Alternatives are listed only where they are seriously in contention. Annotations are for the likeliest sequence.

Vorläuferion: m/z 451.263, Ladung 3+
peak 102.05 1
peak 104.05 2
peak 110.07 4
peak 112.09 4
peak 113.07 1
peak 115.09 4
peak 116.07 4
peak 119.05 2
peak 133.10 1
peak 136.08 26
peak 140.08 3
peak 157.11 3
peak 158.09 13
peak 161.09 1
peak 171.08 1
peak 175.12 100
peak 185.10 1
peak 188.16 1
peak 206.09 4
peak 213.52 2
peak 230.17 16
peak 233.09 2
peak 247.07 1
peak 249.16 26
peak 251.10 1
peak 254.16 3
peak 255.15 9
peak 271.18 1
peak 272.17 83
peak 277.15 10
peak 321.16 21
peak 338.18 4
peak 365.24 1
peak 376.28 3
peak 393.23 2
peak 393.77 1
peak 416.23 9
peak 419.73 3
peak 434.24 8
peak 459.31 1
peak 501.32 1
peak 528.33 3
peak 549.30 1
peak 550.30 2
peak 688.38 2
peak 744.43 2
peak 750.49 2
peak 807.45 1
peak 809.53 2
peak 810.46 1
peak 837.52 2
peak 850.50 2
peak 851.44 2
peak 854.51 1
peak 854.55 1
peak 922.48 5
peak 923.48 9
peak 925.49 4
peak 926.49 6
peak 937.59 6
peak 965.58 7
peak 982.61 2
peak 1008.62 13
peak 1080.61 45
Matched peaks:
y1 +R	175.12
y2 +P	272.17
b1 +[+229.1629]-Y	393.23
b2 +K[+229.1629]	750.49
b3 +S	837.52
b4 +Q	965.58
b5 +D	1080.61
y1-H2O	157.11
y1-NH3	158.09
y2-H2O	254.16
y2-NH3	255.15
a1	365.24
a3	809.53
a4	937.59
internal K[+229.1629]SQD	688.38
imm. R-NH3	112.09
imm. Y	136.08
whole tag	230.17
Best hit: [+229.1629]-YK[+229.1629]SQDPR (confidence 98%)
Modifications: a TMT 6/10/11-plex tag on the N-terminus and a TMT 6/10/11-plex tag on K2; Backbone bonds with an ion: 6 of 6; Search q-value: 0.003; Organism: Homo sapiens; Neutral mass: 1350.767 Da; Residues whose order the peaks leave open: none

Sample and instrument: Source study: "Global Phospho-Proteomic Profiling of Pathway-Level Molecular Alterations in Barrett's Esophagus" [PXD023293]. The sample was taken from Homo sapiens. Sample conditions: material: esophageal biopsy; multiplexed: Barrett's esophagus, paired adjacent normal and non-Barrett's control biopsies. Digestion enzyme: trypsin. The instrument in this experiment was Q Exactive HF-X. These are deconvoluted peaks, so an ion of higher charge, the precursor included, can appear at its 1+ m/z.